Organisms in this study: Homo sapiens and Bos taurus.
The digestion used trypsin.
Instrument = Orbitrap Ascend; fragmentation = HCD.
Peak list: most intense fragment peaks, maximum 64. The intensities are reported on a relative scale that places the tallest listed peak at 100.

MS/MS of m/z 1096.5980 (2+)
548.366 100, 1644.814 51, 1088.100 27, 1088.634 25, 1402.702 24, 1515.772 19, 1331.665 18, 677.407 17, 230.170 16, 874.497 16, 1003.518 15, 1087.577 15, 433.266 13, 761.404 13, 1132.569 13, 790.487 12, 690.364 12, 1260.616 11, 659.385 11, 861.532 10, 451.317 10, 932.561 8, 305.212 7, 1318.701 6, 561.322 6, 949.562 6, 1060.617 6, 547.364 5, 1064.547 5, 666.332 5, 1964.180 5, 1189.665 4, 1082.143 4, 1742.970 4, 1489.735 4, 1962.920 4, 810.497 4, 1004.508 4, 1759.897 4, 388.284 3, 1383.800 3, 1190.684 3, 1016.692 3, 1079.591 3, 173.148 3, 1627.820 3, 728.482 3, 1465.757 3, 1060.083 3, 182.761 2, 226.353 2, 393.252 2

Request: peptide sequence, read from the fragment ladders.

The precursor m/z of 1096.5980 at charge 2+ translates to a neutral mass of 2191.181 Da.

The y series is read from the C-terminus and starts from water plus a proton (19.018):
y1 451.317: +432.299 = K(+304.21)
y2 548.366: +97.049 = P
y3 677.407: +129.041 = E
y4 790.487: +113.080 = L/I
y5 861.532: +71.045 = A
y6 932.561: +71.029 = A
y7 1060.617: +128.056 = Q
y8 1189.665: +129.048 = E
y9 1318.701: +129.036 = E
MH+ - last y ion: 873.49 = an unassigned stretch

b ladder, read from the N-terminal end, beginning with a proton (1.007):
b1 433.266: +432.259 = Q with the terminal +304.21
b2 561.322: +128.056 = Q
b3 690.364: +129.042 = E
b4 761.404: +71.040 = A
b5 874.497: +113.093 = L/I
b7 1132.569: +258.072 = possibly E + E
b8 1260.616: +128.047 = Q
b9 1331.665: +71.049 = A
b10 1402.702: +71.037 = A
b11 1515.772: +113.070 = L/I
b12 1644.814: +129.042 = E
(MH+ - H2O) less the final b ion: 529.36 = a gap that fits K(+304.21) + P (order open)

The peptide that matches is [+304.2071]-QQEALEEQAALEPK[+304.2071], with a calculated mass of 2191.198 Da. Telling L from I takes more than these masses.

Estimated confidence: 0.99
Peak identities: 548.37 y(2), 1644.81 b(12), 1088.10 precursor-NH3 2+, 1402.70 b(10), 1515.77 b(11), 1331.67 b(9), 677.41 y(3), 874.50 b(5), 1003.52 b(6), 1087.58 precursor-H2O 2+, 433.27 b(1), 761.40 b(4), 1132.57 b(7), 790.49 y(4), 690.36 b(3), 1260.62 b(8), 659.39 y(3)-H2O, 861.53 y(5), 451.32 y(1), 932.56 y(6), 305.21 whole tag, 1318.70 y(9), 561.32 b(2), 1060.62 y(7), 1189.67 y(8), 1759.90 y(13), 1627.82 b(12)-NH3